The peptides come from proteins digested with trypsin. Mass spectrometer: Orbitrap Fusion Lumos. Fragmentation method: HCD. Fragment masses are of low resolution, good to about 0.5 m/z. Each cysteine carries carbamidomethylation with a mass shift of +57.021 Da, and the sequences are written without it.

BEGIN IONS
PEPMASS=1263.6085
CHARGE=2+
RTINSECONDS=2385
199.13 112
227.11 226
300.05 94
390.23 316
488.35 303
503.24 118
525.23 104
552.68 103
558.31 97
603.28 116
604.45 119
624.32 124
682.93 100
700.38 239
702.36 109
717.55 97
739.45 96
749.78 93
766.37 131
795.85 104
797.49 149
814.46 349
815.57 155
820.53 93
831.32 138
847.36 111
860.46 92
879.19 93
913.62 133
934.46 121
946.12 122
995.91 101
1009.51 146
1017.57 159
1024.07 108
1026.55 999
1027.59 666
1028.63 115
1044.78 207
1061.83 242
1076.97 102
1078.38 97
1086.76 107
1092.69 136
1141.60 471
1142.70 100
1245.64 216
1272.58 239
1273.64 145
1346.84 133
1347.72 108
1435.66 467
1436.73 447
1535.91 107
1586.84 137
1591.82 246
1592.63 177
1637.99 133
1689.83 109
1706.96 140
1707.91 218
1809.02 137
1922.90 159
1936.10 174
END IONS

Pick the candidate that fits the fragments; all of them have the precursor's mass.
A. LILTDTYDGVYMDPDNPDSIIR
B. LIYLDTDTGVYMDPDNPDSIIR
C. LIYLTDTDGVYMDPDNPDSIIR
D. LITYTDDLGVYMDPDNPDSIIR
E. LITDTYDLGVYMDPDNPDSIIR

Choice C (LIYLTDTDGVYMDPDNPDSIIR). Looking at matched b and y ions, we get 12 for A, 13 for B, 16 for C, 10 for D and 10 for E.

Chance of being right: 0.99
Matched peaks: {"1026.55": "y9", "1027.59": "y9 isotope", "1141.60": "y10", "1435.66": "y12", "1436.73": "y12 isotope", "814.46": "y7", "390.23": "b3", "488.35": "y4", "1591.82": "y14", "1272.58": "y11", "700.38": "y6", "227.11": "b2", "1592.63": "y14 isotope", "1922.90": "y17", "815.57": "y7 isotope", "797.49": "y7-NH3", "1009.51": "y9-NH3", "1273.64": "y11 isotope", "604.45": "b5", "503.24": "b4", "603.28": "y5", "199.13": "a2", "702.36": "b6-NH3", "1689.83": "y15-NH3", "1142.70": "y10 isotope", "820.53": "b7"}